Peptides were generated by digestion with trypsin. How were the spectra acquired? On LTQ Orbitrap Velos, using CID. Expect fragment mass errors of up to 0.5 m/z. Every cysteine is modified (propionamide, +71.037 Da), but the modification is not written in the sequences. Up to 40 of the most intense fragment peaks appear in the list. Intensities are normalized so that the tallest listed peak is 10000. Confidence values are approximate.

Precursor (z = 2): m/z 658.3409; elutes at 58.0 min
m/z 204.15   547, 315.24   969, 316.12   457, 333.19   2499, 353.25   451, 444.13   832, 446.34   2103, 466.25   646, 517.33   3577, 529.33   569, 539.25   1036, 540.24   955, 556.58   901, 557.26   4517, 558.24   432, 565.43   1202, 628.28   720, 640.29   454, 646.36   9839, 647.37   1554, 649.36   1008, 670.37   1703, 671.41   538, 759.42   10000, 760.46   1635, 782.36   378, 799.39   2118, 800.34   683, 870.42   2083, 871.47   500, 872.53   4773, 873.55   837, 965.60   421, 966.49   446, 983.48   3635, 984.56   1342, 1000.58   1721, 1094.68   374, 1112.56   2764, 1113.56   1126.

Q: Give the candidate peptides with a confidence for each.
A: ADEQLIEALEGK
Posterior probability: 0.99

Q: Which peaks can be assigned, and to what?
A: y2 at 204.15, y3 at 333.19, y4 at 446.34, y5 at 517.33, y6 at 646.36, y7 at 759.42, y8 at 872.53, y9 at 1000.58, y10^2 at 565.43, b4 at 444.13, b5 at 557.26, b6 at 670.37, b7 at 799.39, b8 at 870.42, b9 at 983.48, b10 at 1112.56, y6-H2O at 628.28, b5-H2O at 539.25, b7-NH3 at 782.36, b9-H2O at 965.60, b9-NH3 at 966.49, b10-H2O at 1094.68, a5 at 529.33, precursor-H2O^2 at 649.36, b5 M+1 at 558.24, y6 M+1 at 647.37, b6 M+1 at 671.41, y7 M+1 at 760.46, b7 M+1 at 800.34, b8 M+1 at 871.47, y8 M+1 at 873.55, b9 M+1 at 984.56, b10 M+1 at 1113.56

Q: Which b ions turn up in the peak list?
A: b4, b5, b6, b7, b8, b9 and b10.

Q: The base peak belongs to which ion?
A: m/z 759.42 corresponds to y7, i.e. the last 7 residues (IEALEGK), charge 1+.

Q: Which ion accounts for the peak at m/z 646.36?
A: The peak at m/z 646.36 comes from y6, that is, the last 6 residues (EALEGK), charge 1+.